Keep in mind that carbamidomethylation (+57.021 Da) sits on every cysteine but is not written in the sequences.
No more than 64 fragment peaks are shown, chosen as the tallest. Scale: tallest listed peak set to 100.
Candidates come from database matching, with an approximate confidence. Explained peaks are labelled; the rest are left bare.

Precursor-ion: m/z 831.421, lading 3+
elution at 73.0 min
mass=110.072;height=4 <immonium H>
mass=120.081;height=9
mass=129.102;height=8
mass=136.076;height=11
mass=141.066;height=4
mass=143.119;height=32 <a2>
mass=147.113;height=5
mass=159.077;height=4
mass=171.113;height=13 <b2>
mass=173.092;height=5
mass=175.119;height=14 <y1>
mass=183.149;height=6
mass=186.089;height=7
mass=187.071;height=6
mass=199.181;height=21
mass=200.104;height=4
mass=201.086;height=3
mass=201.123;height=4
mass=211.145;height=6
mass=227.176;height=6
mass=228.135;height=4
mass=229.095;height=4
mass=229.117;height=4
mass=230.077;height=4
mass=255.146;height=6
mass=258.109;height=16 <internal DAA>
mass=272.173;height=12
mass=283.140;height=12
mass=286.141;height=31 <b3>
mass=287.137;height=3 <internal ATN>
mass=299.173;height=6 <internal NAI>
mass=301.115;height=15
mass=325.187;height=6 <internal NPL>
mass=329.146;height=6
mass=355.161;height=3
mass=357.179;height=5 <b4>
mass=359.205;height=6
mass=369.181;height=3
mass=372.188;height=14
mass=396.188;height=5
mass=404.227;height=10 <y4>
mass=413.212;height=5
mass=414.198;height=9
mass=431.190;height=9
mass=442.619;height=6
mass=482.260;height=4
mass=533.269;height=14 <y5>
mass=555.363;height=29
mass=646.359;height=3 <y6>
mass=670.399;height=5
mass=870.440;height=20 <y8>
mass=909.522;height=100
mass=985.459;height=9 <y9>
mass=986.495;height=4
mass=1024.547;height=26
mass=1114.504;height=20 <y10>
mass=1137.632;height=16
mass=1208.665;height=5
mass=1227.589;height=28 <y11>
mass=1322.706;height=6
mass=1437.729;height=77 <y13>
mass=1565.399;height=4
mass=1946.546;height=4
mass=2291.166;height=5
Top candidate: AVDAATNAINNPLLEDSHIEGATR
Probability: 0.99
PTMs: none
Monoisotopic mass: 2491.2303 Da
Share of listed intensity explained: 41%
Backbone bonds with an ion: 12 of 23
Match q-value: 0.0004
Protein: Cell division protein FtsZ (ftsZ, A0AA87NPE4)
Protein positions: 242-265
Precursor neutral mass: 2491.241 Da

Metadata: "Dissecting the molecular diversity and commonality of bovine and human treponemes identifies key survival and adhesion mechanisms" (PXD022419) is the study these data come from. The sample: organism: Treponema sp. T19; material: cell pellet. The enzyme used for digestion was trypsin. The instrument in this experiment was Q Exactive.